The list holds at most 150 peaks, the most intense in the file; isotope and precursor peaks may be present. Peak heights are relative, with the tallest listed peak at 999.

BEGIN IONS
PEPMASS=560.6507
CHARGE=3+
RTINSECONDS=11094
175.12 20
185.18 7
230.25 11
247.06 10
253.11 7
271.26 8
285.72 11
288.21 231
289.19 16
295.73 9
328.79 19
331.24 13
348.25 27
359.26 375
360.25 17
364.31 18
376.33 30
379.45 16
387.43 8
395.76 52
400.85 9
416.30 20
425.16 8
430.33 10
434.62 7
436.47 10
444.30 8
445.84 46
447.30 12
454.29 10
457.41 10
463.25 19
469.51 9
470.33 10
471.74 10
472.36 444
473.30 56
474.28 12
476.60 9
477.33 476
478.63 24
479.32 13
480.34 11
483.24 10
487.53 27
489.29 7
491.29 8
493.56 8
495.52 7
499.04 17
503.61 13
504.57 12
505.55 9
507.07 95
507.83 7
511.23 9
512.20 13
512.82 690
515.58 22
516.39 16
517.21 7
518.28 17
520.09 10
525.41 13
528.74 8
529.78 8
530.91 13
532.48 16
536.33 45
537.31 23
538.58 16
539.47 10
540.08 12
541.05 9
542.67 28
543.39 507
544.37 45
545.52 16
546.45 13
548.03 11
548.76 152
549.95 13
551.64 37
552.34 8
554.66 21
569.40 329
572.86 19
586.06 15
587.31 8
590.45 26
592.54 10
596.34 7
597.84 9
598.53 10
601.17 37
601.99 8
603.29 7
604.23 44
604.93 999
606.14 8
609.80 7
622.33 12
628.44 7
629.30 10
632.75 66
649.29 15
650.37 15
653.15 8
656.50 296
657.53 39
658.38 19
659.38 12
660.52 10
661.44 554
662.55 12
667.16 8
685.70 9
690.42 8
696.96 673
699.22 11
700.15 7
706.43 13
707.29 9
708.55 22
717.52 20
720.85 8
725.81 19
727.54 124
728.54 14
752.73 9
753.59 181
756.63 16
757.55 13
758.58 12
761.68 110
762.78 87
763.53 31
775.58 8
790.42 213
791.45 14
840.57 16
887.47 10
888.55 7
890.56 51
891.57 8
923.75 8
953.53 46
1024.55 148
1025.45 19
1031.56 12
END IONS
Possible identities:
1) [TMT6plex]-TVC[Carbamidomethyl]AEYAIALALR	near certain, 99%
Mods: a TMT 6/10/11-plex tag on the N-terminus and carbamidomethylation on C3
Calculated monoisotopic mass: 1678.9279 Da
Matched intensity: 76%
Cleavages seen: 9 of 12
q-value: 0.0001
Protein: Exosome RNA helicase MTR4 (MTREX, P42285)
Residues the ladder does not order: T1-C3, A4-E5
Annotated peaks: {"175.12": "y1", "288.21": "y2", "359.26": "y3", "360.25": "y3 iso1", "445.84": "y8++", "472.36": "y4", "473.30": "y4 iso1", "477.33": "b6++", "512.82": "b7++", "543.39": "y5", "544.37": "y5 iso1", "569.40": "b8++", "590.45": "b3", "604.93": "b9++", "656.50": "y6", "657.53": "y6 iso1", "661.44": "b10++ or b4", "696.96": "b11++", "727.54": "y7", "728.54": "y7 iso1", "753.59": "b12++", "790.42": "b5", "791.45": "b5 iso1", "890.56": "y8", "891.57": "y8 iso1", "953.53": "b6", "1024.55": "b7", "1025.45": "b7 iso1"}

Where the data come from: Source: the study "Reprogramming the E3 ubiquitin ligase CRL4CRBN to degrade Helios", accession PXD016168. The specimen is from Homo sapiens. Sample details: run type: fraction series; strain: Jurkat; material: cells; health: T-cell acute lymphoblastic leukemia cell line; time: 4 hours; tmt channels: vehicle (DMSO) x3, ALV1 1 µM, ALV2 1 µM; fraction: 8. The protein sample was treated with trypsin for digestion. The spectra come from Orbitrap Fusion Lumos, and fragmentation was by CID. The fragment scans are low resolution (about ±0.5 m/z).